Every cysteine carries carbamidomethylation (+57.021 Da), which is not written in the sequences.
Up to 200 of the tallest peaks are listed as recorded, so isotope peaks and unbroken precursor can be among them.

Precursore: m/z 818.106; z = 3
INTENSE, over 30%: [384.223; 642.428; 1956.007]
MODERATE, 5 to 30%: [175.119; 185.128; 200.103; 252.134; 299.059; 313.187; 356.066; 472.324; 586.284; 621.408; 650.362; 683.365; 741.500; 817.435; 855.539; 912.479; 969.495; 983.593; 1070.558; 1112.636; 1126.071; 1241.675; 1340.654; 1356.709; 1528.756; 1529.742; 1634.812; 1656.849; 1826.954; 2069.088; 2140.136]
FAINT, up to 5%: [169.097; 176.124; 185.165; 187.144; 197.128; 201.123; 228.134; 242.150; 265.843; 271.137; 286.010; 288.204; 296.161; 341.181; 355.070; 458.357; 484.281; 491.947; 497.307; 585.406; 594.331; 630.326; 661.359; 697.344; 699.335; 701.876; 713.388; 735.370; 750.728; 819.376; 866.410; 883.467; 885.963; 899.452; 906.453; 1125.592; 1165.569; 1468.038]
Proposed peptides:
  ALQAIEGLKGDN[+0.9840]EEQNVGIALLR - 98%
Mods: deamidation on N12; Matched intensity: 70%; Bond coverage: 19 of 22; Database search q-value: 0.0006; Protein match: Chaperonin GroEL (groEL, P30718); Species: Pseudomonas aeruginosa; Observed mass: 2451.296 Da
Fragment assignments: 175.119 y1; 288.204 y2; 472.324 y4; 585.406 y5; 642.428 y6; 741.500 y7; 855.539 y8; 983.593 y9; 1112.636 y10; 1241.675 y11; 1356.709 y12; 1528.756 y14; 1656.849 y15; 1826.954 y17; 1956.007 y18; 2069.088 y19; 2140.136 y20; 1070.558 y20++; 185.128 b2; 313.187 b3; 384.223 b4; 497.307 b5; 683.365 b7; 1340.654 b13; 735.370 b14++; 969.495 y18-H2O++; 1125.592 y21-H2O++; 1126.071 y21-NH3++; 296.161 b3-NH3; 200.103 int(QA); 242.150 int(LQ); 271.137 int(NVG)

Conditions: Species: Pseudomonas aeruginosa BWHPSA046. Sample conditions: strain: PAO1; material: total cell lysate; extract: streptavidin enrichment of desthiobiotin-clicked proteins. Proteins were digested with trypsin. The instrument used was Q Exactive Plus. Charge deconvolution was applied to those fragments whose charge was readable.